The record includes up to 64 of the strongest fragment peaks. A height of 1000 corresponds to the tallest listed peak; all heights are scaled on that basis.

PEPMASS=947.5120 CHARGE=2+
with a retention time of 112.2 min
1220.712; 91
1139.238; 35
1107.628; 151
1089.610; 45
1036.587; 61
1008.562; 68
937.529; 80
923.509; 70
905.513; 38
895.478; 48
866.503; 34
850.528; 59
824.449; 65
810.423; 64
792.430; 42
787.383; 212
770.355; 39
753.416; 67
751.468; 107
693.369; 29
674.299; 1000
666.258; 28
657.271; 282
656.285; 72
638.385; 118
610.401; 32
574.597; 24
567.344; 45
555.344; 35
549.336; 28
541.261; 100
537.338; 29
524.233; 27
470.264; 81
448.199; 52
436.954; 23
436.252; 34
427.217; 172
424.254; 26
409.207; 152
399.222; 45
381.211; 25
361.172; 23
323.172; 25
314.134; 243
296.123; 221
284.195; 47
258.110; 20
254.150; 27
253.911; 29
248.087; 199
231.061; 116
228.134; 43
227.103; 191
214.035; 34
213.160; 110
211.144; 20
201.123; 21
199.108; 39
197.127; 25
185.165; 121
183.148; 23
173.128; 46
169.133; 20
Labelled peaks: 248.087 y2; 361.172 y3; 448.199 y4; 674.299 y6; 787.383 y7; 213.160 b2; 284.195 b3; 470.264 b5; 810.423 b9; 923.509 b10; 1036.587 b11; 1107.628 b12; 1220.712 b13; 231.061 y2-NH3; 656.285 y6-H2O; 657.271 y6-NH3; 770.355 y7-NH3; 792.430 b9-H2O; 905.513 b10-H2O; 1089.610 b12-H2O; 185.165 a2; 169.133 internal PV-CO; 173.128 internal SI-CO; 183.148 internal LP-CO; 197.127 internal PV; 199.108 internal PE-CO; 201.123 internal SI; 211.144 internal LP; 227.103 internal PE; 228.134 internal LN; 254.150 internal PVG; 296.123 internal PES-H2O; 314.134 internal PES; 427.217 internal LPES; 541.261 internal PESLN; 567.344 internal PVGSIL
Shortlist:
#1 VIAADPVGSILALPESLND: 98%
Mods: none
Precursor mass error: -0.0 ppm
Explained intensity: 76%
Bonds covered: 11 of 18
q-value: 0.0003
From protein: Cystathionine beta-synthase (SMACR_09602, A0A8S8ZJL7)
Location: 217-235
Neutral mass: 1893.009 Da

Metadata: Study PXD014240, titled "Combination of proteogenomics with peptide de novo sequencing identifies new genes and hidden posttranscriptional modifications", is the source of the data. The specimen is from Sordaria macrospora. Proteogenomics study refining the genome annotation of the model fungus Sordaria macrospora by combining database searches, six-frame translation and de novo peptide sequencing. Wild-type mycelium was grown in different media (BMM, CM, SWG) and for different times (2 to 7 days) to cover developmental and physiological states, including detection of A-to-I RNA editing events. Sample conditions: strain: R19027 (wild type); genotype: wild type; genome: PRJNA391581; material: mycelium; time: 7 days; medium: BMM liquid medium; method: trypsin digestion, pH 8. Peptides were produced with trypsin as the protease.